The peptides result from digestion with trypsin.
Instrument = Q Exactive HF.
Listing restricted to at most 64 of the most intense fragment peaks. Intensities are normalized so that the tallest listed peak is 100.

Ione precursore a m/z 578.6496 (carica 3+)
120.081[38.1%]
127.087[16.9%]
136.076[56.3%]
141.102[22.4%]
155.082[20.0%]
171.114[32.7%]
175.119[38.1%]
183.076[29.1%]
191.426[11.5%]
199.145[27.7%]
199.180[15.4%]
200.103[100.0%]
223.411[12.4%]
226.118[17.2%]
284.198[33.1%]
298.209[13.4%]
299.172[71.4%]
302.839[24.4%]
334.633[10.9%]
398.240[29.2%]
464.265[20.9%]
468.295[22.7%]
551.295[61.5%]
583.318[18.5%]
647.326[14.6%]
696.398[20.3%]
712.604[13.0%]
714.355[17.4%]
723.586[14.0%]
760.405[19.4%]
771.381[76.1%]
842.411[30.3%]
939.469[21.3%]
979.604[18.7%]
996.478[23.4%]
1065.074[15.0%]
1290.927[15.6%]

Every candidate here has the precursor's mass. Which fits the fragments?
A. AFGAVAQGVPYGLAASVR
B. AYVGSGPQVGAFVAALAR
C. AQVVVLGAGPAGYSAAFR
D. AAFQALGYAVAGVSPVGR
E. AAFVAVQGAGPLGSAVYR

Answer: C
In terms of matched b and y ions, the counts are 1 for A, 1 for B, 10 for C, 1 for D and 1 for E.

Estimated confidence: almost certain
Fragment annotation: 200.103 = b2, 771.381 = y7, 299.172 = b3, 551.295 = y5, 136.076 = Imm-Y, 120.081 = Imm-F, 175.119 = y1, 171.114 = int. LG, 842.411 = y8, 398.240 = b4, 183.076 = b2-NH3, 199.145 = int. VV, 939.469 = y9, 464.265 = y4, 155.082 = int. GP, 714.355 = y6, 226.118 = int. AGP, 127.087 = int. GP-CO